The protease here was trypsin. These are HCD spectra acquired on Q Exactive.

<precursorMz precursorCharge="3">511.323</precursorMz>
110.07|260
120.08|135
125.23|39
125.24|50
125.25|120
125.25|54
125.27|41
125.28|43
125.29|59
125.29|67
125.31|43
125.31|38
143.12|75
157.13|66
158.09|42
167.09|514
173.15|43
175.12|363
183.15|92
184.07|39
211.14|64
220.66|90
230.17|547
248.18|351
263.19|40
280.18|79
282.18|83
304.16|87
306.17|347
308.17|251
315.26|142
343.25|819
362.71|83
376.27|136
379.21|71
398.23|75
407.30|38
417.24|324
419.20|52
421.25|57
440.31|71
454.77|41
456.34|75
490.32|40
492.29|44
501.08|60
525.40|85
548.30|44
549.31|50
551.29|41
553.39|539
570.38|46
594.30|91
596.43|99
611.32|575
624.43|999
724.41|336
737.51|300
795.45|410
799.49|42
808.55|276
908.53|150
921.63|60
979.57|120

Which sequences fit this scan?
(tmt)-LPLALALH(cam)LER (confidence 0.90)

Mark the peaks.
175.12 y1; 304.16 y2; 417.24 y3; 611.32 y4; 306.17 y4++; 724.41 y5; 362.71 y5++; 795.45 y6; 398.23 y6++; 908.53 y7; 454.77 y7++; 979.57 y8; 343.25 b1; 440.31 b2; 553.39 b3; 624.43 b4; 737.51 b5; 808.55 b6; 921.63 b7; 158.09 y1-NH3; 594.30 y4-NH3; 315.26 a1; 525.40 a3; 596.43 a4; 183.15 PL-CO internal; 211.14 PL internal; 280.18 LH(cam)-CO internal; 282.18 PLA internal; 308.17 LH(cam) internal; 379.21 ALH(cam) internal; 421.25 LH(cam)L internal; 492.29 LALH(cam) internal; 110.07 imm(H); 230.17 intact tag

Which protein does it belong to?
Fatty acid amide hydrolase 2b (faah2b, A0A8C4YZX7), residues 506 to 516.

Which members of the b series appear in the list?
b1, b2, b3, b4, b5, b6 and b7.

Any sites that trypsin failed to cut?
No.

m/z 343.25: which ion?
For m/z 343.25, the assignment is b1: the first residue (L), charge 1+.